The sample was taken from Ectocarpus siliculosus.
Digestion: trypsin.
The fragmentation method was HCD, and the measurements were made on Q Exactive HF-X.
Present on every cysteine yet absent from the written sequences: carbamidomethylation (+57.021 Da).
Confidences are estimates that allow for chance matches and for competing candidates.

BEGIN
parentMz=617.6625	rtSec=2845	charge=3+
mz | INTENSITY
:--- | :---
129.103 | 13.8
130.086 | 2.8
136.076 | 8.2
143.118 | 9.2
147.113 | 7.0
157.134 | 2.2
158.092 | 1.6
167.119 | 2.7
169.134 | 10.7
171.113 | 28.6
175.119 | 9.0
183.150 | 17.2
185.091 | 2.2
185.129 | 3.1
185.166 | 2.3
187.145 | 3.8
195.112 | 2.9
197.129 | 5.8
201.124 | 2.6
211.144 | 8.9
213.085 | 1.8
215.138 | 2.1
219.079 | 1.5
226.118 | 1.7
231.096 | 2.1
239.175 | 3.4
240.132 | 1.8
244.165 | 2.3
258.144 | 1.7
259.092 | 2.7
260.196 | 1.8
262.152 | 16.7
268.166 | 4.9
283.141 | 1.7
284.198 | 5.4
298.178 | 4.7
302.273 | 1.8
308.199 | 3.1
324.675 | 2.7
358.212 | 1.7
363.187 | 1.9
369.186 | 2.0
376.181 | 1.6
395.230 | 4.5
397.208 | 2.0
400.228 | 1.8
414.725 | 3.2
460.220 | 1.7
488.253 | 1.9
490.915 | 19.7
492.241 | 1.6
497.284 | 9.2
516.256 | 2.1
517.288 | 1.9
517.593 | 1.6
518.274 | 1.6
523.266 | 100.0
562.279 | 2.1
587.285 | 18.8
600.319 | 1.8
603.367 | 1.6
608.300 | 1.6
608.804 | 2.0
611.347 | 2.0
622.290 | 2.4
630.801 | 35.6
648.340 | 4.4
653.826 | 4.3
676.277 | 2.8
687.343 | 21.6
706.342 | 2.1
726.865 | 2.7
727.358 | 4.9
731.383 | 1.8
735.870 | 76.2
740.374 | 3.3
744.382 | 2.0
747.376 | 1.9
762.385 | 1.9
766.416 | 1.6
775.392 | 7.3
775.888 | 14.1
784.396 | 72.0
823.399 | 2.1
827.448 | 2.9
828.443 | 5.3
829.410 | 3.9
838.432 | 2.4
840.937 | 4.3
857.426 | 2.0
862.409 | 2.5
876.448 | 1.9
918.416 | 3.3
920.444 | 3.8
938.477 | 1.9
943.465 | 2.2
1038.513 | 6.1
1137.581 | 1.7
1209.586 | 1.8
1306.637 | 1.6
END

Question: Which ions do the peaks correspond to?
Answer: 175.119 y1 +R, 262.152 y2 +S, 492.241 y4 +TE, 648.340 y5 +R, 324.675 y5++, 587.285 y11++, 630.801 y12++ +S, 687.343 y13++ +I, 735.870 y14++ +P, 784.396 y15++ +P, 523.266 y15+++, 840.937 y16++ +L, 171.113 b2 +VA, 284.198 b3 +L, 158.092 y1-NH3, 622.290 y12-NH3++, 726.865 y14-H2O++, 727.358 y14-NH3++, 775.392 y15-H2O++, 775.888 y15-NH3++, 143.118 a2, 157.134 AL-CO internal, 167.119 PP-CO internal, 183.150 LP-CO internal, 185.091 SP internal, 185.129 AL internal, 195.112 PP internal, 201.124 IS internal, 211.144 LP internal, 213.085 TE-H2O internal, 231.096 TE internal, 298.178 PIS internal, 308.199 LPP internal, 395.230 PPIS internal

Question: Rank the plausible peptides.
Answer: VALPPISPAANGDRTESR [99%]